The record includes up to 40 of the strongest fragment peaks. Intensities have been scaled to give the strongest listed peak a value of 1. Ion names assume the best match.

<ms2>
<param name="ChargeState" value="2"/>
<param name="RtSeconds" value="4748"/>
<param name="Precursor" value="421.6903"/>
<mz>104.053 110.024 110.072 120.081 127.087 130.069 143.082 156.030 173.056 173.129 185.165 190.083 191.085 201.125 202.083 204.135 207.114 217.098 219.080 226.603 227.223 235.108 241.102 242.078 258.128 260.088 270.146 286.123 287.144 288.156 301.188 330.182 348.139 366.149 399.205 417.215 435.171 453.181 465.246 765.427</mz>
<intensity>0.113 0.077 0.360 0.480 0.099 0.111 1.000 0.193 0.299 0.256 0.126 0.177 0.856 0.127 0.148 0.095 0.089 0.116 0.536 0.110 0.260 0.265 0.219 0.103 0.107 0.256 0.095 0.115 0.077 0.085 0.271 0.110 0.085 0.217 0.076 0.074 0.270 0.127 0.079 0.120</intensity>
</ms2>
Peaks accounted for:
190.083	y2 +NG
219.080	b2 +SM
366.149	b3 +F
453.181	b4 +S
173.056	y2-NH3
260.088	y3-NH3
348.139	b3-H2O
435.171	b4-H2O
191.085	a2
173.129	int SL-CO
201.125	int SL
202.083	int SN
207.114	int FS-CO
217.098	int FS-H2O
235.108	int FS
270.146	int SLS-H2O
288.156	int SLS
104.053	immonium M
120.081	immonium F
Match: SMFSLSNG, probability 95%
Molecular formula: C35H55N9O13S
Matched intensity: 55%
Cleavages seen: 4 of 7
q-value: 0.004
Protein match: Large ribosomal subunit protein eL6 (rpl6, Q567N5)
Position in protein: 250-257
Neutral mass: 841.366 Da
Residues the ladder does not order: S1-M2, L5-S6, N7-G8

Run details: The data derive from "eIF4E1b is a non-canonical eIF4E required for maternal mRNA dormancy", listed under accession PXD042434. The material is from Danio rerio. enzyme=trypsin. Precursor fragmentation: HCD.